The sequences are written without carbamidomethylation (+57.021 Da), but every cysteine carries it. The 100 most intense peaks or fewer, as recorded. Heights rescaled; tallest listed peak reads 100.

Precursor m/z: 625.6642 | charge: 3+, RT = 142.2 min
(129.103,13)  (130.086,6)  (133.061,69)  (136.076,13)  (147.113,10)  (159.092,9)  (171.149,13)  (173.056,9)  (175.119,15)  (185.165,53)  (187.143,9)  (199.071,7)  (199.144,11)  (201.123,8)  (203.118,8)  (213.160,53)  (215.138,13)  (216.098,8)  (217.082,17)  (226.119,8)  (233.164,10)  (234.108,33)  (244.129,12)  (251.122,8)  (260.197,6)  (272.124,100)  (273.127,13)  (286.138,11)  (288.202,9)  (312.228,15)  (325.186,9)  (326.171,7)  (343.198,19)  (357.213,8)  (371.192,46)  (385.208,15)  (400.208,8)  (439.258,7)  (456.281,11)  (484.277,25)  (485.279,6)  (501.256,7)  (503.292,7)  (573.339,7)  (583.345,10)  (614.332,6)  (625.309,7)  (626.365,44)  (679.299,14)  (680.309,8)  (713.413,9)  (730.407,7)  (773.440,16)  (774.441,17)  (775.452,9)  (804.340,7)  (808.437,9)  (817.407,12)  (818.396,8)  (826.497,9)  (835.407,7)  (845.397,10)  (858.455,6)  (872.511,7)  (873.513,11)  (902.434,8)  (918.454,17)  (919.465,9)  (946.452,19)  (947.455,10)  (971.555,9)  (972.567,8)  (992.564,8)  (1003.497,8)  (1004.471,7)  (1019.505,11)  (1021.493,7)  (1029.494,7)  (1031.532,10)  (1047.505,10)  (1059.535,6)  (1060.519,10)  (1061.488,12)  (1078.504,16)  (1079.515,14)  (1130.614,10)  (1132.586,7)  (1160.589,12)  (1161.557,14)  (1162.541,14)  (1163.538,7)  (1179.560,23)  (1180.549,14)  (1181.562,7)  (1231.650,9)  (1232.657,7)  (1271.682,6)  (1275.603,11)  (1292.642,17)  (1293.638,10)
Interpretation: GDVVIVLTGWRPGSGFTN
Confidence in the match: secure
Competing matches: n/a
Molecular formula: C85H131N23O25 | Error: +1.1 ppm | Explained intensity: 45% | Neutral mass: 1873.971 Da | Termini: one end was not made by the enzyme
Ion assignments:
272.124 b3+
133.061 y1+
371.192 b4+
234.108 y2+
484.277 b5+
1179.560 y11+
343.198 a4+
1292.642 y12+
217.082 y2-NH3+
1078.504 y10+
312.228 int. VVI
1162.541 y11-NH3+
1079.515 y10+ 13C
679.299 y7+
1161.557 y11-H2O+
273.127 b3+ 13C
244.129 a3+
1061.488 y10-NH3+
817.407 y8-H2O+
456.281 a5+
1275.603 y12-NH3+
583.345 b6+
1293.638 y12+ 13C
173.056 b2+
159.092 W immonium
400.208 int. GWR
216.098 y2-H2O+
680.309 y7+ 13C
835.407 y8+
1021.493 y9+
501.256 int. TGWR
1004.471 y9-NH3+
1163.538 y11-NH3+ 13C
485.279 b5+ 13C

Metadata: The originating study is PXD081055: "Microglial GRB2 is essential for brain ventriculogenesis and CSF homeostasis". This one is from Mus musculus. The study asks how loss of the adaptor protein GRB2 in microglia affects brain development and cerebrospinal fluid homeostasis. Whole brains from control (Grb2 fl/fl) mice and hydrocephalic mice with microglia-specific Grb2 deletion (Cx3cr1-Cre Grb2 fl/fl) were compared by label-free proteomics. The sample: material: whole brain; genotype: microglia-specific Grb2 knockout (Cx3cr1-Cre Grb2 fl/fl); health: hydrocephalus. The sample was digested using trypsin. Instrument: Q Exactive Plus; fragmentation: HCD.